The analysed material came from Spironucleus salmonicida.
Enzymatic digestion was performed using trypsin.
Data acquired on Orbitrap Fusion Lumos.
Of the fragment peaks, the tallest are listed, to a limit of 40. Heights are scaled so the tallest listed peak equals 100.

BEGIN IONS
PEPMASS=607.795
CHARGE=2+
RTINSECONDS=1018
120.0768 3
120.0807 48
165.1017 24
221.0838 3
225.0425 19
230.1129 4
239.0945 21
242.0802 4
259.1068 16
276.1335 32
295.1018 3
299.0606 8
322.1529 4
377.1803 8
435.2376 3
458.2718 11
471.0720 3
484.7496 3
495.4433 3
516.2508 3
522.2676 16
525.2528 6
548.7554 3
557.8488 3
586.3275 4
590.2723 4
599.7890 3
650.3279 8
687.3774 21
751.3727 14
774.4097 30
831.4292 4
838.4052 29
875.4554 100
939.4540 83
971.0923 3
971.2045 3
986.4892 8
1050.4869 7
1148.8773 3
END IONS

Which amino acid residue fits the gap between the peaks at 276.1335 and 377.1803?
gap=101.0468; residue=threonine (T); residue mass=101.0477

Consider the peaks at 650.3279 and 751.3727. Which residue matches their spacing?
Peak-to-peak difference 101.0448; matches threonine (T), residue mass 101.0477.

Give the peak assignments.
y8-CH4SO: 875.46
y8: 939.45
imm. F: 120.08
b2: 276.13
y7-CH4SO: 774.41
y7: 838.41
y6-CH4SO: 687.38
y4: 522.27
b2-NH3: 259.11
y6: 751.37
y4-CH4SO: 458.27
b3: 377.18
y5: 650.33
y9-NH3: 1050.49
y9-H2O 2+: 525.25
y5-CH4SO: 586.33
internal-QT: 230.11
y2: 322.15
y3: 435.24

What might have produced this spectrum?
FQTSTQSIM[Oxidation]R 0.99

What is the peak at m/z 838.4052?
The annotation at m/z 838.4052 is y7, which stands for the last 7 residues (STQSIMR), charge 1+.